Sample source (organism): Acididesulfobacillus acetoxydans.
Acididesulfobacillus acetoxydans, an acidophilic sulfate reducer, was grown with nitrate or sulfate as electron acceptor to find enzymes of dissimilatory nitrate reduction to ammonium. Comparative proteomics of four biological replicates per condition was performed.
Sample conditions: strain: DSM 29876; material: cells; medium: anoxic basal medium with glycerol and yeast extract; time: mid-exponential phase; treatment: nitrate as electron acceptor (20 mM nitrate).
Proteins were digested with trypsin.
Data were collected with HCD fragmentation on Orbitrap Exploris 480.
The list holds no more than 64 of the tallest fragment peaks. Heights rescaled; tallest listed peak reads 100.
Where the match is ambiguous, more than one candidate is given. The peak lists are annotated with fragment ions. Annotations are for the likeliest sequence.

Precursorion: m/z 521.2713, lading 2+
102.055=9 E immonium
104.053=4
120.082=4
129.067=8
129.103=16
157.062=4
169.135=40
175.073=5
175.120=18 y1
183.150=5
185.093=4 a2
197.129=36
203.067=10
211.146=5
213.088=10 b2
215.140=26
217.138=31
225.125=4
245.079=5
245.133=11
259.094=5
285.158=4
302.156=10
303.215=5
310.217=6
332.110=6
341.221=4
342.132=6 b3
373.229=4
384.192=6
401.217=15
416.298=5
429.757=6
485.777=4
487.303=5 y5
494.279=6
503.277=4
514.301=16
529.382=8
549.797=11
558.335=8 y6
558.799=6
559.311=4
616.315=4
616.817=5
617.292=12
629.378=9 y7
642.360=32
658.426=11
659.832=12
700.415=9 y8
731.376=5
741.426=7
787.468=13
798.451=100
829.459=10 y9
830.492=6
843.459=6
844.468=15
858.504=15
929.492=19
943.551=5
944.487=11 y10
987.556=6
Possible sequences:
1) PDEAAAAALGR [90%]
Modifications: none; Error: +2.9 ppm; Explained intensity: 14%; Bond coverage: 7 of 10; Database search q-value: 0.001; From protein: 4-hydroxy-3-methylbut-2-en-1-yl diphosphate synthase (flavodoxin) (ispG, A0A8S0Y3Y1); Protein positions: 57-67; Protein's organism: Acididesulfobacillus acetoxydans; Precursor neutral mass: 1040.528 Da; Termini: one end was not made by the enzyme